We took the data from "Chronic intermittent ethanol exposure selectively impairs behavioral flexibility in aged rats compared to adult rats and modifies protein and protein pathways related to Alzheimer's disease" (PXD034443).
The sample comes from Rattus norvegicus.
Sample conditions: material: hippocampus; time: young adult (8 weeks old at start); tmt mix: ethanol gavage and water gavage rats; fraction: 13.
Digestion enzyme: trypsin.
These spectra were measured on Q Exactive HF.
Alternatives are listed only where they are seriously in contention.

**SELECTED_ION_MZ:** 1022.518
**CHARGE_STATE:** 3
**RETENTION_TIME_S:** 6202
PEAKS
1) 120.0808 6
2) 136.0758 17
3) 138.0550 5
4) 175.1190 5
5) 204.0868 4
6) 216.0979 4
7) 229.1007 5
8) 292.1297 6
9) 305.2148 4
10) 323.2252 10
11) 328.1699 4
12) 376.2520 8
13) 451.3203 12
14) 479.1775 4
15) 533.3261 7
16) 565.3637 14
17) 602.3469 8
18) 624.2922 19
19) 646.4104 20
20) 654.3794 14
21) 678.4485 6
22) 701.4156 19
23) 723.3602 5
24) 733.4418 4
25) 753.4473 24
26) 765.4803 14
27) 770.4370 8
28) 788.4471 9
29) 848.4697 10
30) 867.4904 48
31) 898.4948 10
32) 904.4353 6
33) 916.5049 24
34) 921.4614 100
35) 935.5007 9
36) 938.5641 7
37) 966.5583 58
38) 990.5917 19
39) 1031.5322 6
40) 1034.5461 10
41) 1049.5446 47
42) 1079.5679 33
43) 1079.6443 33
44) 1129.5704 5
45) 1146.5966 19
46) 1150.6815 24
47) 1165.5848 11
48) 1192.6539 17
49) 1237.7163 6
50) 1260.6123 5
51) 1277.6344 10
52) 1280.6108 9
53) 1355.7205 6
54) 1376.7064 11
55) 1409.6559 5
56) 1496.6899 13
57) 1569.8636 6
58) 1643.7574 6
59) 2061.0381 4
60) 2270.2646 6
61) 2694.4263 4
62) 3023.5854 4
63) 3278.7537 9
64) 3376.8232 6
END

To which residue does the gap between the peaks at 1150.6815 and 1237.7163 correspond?
The observed gap, 87.0348, agrees with the residue mass of serine (S), 87.0320.

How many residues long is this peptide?
It has 25 residues.

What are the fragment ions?
y1 (175.1190), y5 (624.2922), y6 (723.3602), y8 (921.4614), y9 (1034.5461), y10 (1165.5848), y11 (1280.6108), y12 (1409.6559), y13 (1496.6899), y14 (1643.7574), b3 (654.3794), b4 (753.4473), b5 (867.4904), b6 (966.5583), b7 (1079.6443), b8 (1150.6815), b9 (1237.7163), b12 (1569.8636), y8-NH3 (904.4353), a6 (938.5641), int(ASG) (216.0979), int(FSED) (479.1775), immonium F (120.0808), cleaved tag (305.2148)

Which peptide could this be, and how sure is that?
- (tmtpro)-TTFVNVIASGQFSEDMIPTVGFNMR	0.99

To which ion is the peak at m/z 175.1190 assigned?
The ion y1 gives the peak at m/z 175.1190; it corresponds to the last residue (R), charge 1+.